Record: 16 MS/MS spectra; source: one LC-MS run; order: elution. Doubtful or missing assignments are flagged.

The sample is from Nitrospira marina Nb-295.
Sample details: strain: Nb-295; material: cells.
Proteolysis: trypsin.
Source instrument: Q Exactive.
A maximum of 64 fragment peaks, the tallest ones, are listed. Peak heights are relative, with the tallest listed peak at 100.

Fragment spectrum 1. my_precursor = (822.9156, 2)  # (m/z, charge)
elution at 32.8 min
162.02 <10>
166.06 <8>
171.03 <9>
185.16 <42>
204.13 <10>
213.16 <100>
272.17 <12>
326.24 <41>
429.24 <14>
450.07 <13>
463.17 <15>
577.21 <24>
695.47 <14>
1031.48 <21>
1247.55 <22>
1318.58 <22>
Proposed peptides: no peptide assigned

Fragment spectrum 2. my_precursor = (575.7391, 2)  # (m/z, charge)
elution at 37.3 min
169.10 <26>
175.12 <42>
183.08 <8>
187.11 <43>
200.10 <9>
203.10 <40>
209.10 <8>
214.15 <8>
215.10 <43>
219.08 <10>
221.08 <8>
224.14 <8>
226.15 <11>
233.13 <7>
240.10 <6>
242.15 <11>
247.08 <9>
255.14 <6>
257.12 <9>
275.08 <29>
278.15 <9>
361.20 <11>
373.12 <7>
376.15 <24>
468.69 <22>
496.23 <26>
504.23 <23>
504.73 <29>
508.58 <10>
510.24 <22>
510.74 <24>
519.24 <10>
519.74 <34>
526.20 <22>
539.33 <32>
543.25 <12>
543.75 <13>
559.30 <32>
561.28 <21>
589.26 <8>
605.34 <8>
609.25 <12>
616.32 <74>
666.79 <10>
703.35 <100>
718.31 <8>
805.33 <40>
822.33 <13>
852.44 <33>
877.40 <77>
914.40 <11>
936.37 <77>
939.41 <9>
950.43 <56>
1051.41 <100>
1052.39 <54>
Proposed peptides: {"VDMSEYQEK plus a sodium ion in place of a proton (+21.982 Da), site not determined": "90%"}
Peak identities:
| m/z | ion |
|---|---|
| 1051.41 | y8 |
| 936.37 | y7 |
| 187.11 | a2 |
| 215.10 | b2 |
| 805.33 | y6 |
| 526.20 | y8²⁺ |
| 468.69 | y7²⁺ |
| 718.31 | y5 |
| 589.26 | y4 |

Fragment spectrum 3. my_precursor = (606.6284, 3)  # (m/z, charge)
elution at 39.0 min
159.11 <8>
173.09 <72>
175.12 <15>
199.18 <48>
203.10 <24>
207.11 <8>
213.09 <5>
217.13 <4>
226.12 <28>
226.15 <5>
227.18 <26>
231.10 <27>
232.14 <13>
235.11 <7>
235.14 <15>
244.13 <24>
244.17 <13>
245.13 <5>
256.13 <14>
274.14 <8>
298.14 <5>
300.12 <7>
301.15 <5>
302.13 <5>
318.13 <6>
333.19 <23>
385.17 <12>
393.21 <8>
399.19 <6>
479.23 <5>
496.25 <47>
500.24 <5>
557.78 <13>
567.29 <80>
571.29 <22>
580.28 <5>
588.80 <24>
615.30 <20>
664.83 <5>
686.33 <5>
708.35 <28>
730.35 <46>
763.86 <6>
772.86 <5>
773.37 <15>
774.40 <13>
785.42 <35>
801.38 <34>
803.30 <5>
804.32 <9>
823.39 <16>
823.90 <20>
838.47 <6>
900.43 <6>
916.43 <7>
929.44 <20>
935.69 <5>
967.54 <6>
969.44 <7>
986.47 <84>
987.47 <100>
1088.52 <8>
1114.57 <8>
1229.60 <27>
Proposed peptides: no reliable match

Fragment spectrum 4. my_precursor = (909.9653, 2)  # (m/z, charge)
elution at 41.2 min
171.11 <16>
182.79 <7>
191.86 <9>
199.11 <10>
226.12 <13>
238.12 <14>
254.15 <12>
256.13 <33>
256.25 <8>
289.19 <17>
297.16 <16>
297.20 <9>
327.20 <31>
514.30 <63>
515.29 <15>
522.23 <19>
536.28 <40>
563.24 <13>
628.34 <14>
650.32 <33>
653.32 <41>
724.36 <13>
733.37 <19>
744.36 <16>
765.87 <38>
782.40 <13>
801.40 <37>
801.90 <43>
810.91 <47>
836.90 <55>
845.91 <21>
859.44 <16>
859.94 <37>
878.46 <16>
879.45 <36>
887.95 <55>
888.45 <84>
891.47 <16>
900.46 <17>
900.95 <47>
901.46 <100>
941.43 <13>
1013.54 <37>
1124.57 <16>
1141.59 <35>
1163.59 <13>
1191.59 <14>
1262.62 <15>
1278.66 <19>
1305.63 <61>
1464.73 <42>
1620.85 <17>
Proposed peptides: no confident match

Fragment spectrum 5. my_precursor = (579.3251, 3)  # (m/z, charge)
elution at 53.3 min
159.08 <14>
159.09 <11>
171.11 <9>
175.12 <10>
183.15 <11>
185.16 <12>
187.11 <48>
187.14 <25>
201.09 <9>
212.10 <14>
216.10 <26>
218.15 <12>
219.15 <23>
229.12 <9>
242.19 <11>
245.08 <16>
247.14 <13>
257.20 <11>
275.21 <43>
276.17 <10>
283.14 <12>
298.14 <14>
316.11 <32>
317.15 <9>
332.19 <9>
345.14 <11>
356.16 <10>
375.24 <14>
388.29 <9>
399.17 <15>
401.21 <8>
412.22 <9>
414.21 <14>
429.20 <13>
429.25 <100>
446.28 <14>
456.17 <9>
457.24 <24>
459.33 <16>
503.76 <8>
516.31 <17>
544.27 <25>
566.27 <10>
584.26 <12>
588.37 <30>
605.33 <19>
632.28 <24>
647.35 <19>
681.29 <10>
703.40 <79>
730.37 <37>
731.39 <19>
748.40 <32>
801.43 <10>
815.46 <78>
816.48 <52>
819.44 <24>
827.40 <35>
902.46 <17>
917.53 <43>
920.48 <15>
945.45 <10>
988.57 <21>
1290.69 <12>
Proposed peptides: unknown

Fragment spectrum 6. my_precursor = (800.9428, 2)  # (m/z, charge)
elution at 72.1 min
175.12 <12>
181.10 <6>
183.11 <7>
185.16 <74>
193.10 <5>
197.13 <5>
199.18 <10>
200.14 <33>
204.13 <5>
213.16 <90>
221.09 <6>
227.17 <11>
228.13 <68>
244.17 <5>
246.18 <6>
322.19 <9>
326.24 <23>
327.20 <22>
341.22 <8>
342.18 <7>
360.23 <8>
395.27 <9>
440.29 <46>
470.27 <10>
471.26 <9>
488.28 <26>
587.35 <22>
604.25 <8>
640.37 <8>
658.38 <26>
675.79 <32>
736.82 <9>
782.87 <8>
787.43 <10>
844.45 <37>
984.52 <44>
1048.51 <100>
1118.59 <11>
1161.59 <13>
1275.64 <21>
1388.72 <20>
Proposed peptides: {"IVLNVGM[+15.9949]GEAIQNVK": "90%"}
Stretches of unproven order: I1-V2, V5-I11, V14-K15
Peak identities:
| m/z | ion |
|---|---|
| 213.16 | b2 |
| 185.16 | a2 |
| 440.29 | b4 |
| 488.28 | y4 |
| 326.24 | b3 |
| 327.20 | int. VLN |
| 1275.64 | y12 |
| 1388.72 | y13 |
| 1161.59 | y11 |
| 470.27 | y4-H2O |
| 471.26 | y4-NH3 |
| 360.23 | y3 |
| 342.18 | int. QNV |
| 246.18 | y2 |

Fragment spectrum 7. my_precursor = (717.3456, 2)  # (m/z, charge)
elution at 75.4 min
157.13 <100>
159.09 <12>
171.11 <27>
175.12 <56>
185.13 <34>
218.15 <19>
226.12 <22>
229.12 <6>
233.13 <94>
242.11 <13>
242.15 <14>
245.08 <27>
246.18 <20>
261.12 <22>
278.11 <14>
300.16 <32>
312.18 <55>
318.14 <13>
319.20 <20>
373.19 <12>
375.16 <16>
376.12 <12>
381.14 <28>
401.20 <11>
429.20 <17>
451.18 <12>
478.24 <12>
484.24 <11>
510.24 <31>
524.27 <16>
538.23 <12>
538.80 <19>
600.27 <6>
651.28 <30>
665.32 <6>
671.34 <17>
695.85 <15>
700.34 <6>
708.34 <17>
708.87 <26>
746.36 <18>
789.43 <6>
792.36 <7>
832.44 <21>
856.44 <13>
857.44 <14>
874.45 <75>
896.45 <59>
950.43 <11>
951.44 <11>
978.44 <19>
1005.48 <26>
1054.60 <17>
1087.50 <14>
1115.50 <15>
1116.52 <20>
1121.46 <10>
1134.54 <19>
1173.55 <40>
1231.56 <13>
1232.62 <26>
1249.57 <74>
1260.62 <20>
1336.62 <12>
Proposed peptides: unknown

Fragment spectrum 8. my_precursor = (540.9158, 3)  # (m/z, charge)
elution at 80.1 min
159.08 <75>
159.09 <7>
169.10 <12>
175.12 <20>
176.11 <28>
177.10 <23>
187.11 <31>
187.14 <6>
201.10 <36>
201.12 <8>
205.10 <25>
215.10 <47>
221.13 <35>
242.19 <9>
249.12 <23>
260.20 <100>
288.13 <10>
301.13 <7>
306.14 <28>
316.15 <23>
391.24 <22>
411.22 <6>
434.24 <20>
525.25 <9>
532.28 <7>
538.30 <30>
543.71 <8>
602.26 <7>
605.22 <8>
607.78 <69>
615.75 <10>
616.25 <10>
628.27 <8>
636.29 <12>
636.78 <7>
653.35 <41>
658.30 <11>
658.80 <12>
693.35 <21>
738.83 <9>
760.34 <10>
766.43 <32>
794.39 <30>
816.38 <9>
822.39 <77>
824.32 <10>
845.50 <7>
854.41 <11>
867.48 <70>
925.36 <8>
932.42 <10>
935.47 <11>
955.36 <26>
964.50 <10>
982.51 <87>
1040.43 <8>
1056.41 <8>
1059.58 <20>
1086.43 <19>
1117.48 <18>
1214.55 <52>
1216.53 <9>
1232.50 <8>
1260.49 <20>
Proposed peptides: {"TGFTPGQENEFMIK, carrying a sodium ion in place of a proton (+21.982 Da) at an undetermined site": "90%"}
Peak identities:
| m/z | ion |
|---|---|
| 260.20 | y2 |
| 159.08 | b2 |
| 607.78 | y10²⁺ |
| 1214.55 | y10 |
| 538.30 | y4 |
| 306.14 | b3 |
| 391.24 | y3 |
| 1117.48 | y9 |
| 658.80 | y11²⁺ isotope |
| 658.30 | y11²⁺ |
| 760.34 | y13²⁺ |
| 288.13 | b3-H2O |
| 932.42 | b9 |
| 242.19 | y2-H2O |

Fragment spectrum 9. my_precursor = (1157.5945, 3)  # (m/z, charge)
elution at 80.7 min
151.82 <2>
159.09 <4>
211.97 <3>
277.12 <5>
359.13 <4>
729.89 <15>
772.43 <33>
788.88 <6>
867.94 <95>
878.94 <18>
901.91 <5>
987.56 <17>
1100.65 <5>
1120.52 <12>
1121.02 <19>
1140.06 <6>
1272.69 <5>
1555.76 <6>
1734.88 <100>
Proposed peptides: no confident match

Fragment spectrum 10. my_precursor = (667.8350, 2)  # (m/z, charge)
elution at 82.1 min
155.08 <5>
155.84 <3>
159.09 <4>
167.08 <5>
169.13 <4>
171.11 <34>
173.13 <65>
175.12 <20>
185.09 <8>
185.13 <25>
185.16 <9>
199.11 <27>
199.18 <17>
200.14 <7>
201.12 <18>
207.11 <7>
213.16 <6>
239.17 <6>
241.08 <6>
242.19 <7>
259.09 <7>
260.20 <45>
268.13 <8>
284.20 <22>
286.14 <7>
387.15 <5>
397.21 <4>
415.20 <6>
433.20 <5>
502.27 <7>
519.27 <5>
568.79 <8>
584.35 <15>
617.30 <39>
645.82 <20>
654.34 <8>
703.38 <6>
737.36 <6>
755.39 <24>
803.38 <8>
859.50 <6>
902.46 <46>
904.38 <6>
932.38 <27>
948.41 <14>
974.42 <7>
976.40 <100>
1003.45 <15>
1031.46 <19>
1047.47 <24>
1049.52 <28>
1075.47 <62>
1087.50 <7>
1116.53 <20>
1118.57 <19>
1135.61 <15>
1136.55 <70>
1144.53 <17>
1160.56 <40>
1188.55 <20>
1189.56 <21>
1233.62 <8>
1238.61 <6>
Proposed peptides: {"TPSFFTGSEVIK and a sodium ion in place of a proton (+21.982 Da), position not fixed by the fragments": "90%"}
Peak identities:
| m/z | ion |
|---|---|
| 976.40 | b9 |
| 1136.55 | y10 |
| 1075.47 | b10 |
| 902.46 | y8 |
| 260.20 | y2 |
| 1160.56 | a11 |
| 617.30 | y11²⁺ |
| 171.11 | a2 |
| 1049.52 | y9 |
| 199.11 | b2 |
| 1047.47 | a10 |
| 755.39 | y7 |
| 1189.56 | b11 isotope |
| 1188.55 | b11 |
| 1118.57 | y10-H2O |
| 185.16 | int. VI-CO |
| 654.34 | y6 |
| 268.13 | b3-H2O |
| 568.79 | y10²⁺ |
| 1233.62 | y11 |
| 185.09 | int. PS |
| 242.19 | y2-H2O |
| 286.14 | b3 |
| 415.20 | b4-H2O |
| 213.16 | int. VI |
| 433.20 | b4 |
| 167.08 | int. PS-H2O |

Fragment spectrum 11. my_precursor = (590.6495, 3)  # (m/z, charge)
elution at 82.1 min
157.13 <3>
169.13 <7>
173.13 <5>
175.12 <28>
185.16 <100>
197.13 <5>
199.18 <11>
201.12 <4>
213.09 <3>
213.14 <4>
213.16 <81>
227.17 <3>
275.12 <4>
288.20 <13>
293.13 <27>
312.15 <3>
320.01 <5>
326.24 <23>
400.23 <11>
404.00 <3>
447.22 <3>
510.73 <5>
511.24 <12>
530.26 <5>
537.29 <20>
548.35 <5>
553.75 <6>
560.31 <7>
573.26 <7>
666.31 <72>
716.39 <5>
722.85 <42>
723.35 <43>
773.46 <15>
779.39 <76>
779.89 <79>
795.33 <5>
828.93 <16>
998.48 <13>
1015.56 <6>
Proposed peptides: {"LVILPVDQGFEHGPAR and a sodium ion in place of a proton (+21.982 Da), position not fixed by the fragments": "90%"}
Peak identities:
| m/z | ion |
|---|---|
| 185.16 | a2 |
| 213.16 | b2 |
| 779.89 | y14²⁺ isotope |
| 779.39 | y14²⁺ |
| 666.31 | y12²⁺ |
| 723.35 | y13²⁺ isotope |
| 722.85 | y13²⁺ |
| 175.12 | y1 |
| 326.24 | b3 |
| 537.29 | y5 |
| 828.93 | y15²⁺ |
| 998.48 | y9 |
| 400.23 | y4 |
| 199.18 | int. IL-CO |
| 169.13 | int. PV-CO |
| 197.13 | int. PV |
| 447.22 | int. LPVD[+21.9819] |
| 227.17 | int. IL |

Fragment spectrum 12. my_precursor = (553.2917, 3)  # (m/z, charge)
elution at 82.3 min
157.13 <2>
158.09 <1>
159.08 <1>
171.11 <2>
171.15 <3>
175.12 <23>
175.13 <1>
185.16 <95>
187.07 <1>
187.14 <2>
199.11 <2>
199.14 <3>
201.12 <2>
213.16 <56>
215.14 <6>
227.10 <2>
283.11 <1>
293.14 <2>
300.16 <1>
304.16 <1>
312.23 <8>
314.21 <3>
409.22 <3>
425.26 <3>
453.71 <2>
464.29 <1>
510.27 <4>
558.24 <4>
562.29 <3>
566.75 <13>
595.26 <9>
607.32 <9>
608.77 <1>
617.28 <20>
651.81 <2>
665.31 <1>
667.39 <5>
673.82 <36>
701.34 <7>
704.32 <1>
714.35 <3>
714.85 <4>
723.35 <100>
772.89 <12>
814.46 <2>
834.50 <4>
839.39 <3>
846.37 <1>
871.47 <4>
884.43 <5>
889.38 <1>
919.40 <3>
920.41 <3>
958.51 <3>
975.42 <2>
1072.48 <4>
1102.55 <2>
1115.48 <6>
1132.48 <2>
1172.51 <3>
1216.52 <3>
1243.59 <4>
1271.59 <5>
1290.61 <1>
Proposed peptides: {"IVVITPEYNPTAYR with a sodium ion in place of a proton (+21.982 Da) (unlocalised)": "90%"}
Peak identities:
| m/z | ion |
|---|---|
| 723.35 | y12²⁺ |
| 185.16 | a2 |
| 213.16 | b2 |
| 673.82 | y11²⁺ |
| 175.12 | y1 |
| 617.28 | y10²⁺ |
| 566.75 | y9²⁺ |
| 772.89 | y13²⁺ |
| 607.32 | y5 |
| 312.23 | b3 |
| 215.14 | int. IT |
| 1115.48 | y9-NH3 |
| 884.43 | y7 |
| 510.27 | y4 |
| 714.85 | y12-NH3²⁺ |
| 558.24 | y9-NH3²⁺ |
| 409.22 | y3 |
| 714.35 | y12-H2O²⁺ |
| 171.15 | int. VV-CO |
| 1216.52 | y10-NH3 |
| 314.21 | int. VIT |
| 199.14 | int. VV |
| 199.11 | int. TP |
| 171.11 | int. TP-CO |
| 187.14 | int. IT-CO |
| 304.16 | y5²⁺ |
| 665.31 | y11-NH3²⁺ |
| 158.09 | y1-NH3 |
| 608.77 | y10-NH3²⁺ |

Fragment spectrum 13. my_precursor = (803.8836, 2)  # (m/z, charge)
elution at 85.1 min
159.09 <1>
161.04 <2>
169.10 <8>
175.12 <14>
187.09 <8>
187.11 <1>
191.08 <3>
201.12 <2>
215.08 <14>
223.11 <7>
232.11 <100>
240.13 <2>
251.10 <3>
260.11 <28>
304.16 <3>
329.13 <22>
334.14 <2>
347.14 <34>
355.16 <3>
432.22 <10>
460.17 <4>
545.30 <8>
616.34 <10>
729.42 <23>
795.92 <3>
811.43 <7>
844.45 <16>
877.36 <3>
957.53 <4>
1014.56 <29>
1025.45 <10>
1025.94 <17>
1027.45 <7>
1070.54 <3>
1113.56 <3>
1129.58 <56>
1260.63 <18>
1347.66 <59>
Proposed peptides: no reliable match

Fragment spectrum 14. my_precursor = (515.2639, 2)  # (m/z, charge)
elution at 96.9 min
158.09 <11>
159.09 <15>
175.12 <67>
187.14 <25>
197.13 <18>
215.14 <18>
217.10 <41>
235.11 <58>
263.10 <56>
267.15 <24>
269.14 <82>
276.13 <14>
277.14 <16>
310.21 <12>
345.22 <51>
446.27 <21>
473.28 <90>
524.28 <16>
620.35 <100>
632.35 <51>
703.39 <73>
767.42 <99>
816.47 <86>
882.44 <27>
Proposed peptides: {"FDFFQAVR": "99%"}
Stretches of unproven order: A6-V7
Peak identities:
| m/z | ion |
|---|---|
| 620.35 | y5 |
| 767.42 | y6 |
| 473.28 | y4 |
| 175.12 | y1 |
| 235.11 | a2 |
| 263.10 | b2 |
| 345.22 | y3 |
| 882.44 | y7 |
| 276.13 | int. FQ |
| 158.09 | y1-NH3 |

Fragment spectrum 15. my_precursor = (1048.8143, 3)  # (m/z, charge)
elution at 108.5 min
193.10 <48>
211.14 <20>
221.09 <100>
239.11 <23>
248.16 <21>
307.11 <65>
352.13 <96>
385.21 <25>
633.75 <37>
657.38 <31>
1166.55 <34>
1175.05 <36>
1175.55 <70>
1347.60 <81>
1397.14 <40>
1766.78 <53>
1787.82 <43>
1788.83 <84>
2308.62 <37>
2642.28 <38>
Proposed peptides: {"GYMVSEEPDVHLPLALC[+57.0215]C[+57.0215]DGFFVTHTK plus a sodium ion in place of a proton (+21.982 Da), site not determined": "40%", "other": "60%"}
Peak identities:
| m/z | ion |
|---|---|
| 221.09 | b2 |
| 352.13 | b3 |
| 1788.83 | y15 isotope |
| 1347.60 | y23²⁺ |
| 1175.55 | y20²⁺ isotope |
| 193.10 | a2 |
| 1787.82 | y15 |
| 1397.14 | y24²⁺ |
| 1175.05 | y20²⁺ |
| 1166.55 | y20-NH3²⁺ |
| 385.21 | y3 |
| 239.11 | int. TH |
| 248.16 | y2 |
| 211.14 | int. LP |

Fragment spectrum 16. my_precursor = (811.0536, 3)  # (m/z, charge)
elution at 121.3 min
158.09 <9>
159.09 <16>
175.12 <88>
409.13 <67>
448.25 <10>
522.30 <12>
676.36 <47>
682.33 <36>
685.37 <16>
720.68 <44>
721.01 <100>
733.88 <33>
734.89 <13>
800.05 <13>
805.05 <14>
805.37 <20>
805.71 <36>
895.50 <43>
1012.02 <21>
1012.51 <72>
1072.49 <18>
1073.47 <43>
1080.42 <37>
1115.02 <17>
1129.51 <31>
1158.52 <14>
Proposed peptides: {"VGDDGLWAEDRWNPLYYAIR with a sodium ion in place of a proton (+21.982 Da) (unlocalised)": "40%", "other": "60%"}
Peak identities:
| m/z | ion |
|---|---|
| 175.12 | y1 |
| 409.13 | b4 |
| 676.36 | y10²⁺ |
| 895.50 | y7 |
| 1080.42 | b10 |
| 805.71 | parent-NH3³⁺ isotope |
| 733.88 | y11²⁺ |
| 1129.51 | y18-NH3²⁺ |
| 1012.02 | y16²⁺ |
| 805.37 | parent-NH3³⁺ |
| 1072.49 | b18²⁺ |
| 159.09 | W immonium |
| 685.37 | y5 |
| 805.05 | parent-H2O³⁺ |
| 522.30 | y4 |
| 448.25 | y7²⁺ |
| 158.09 | y1-NH3 |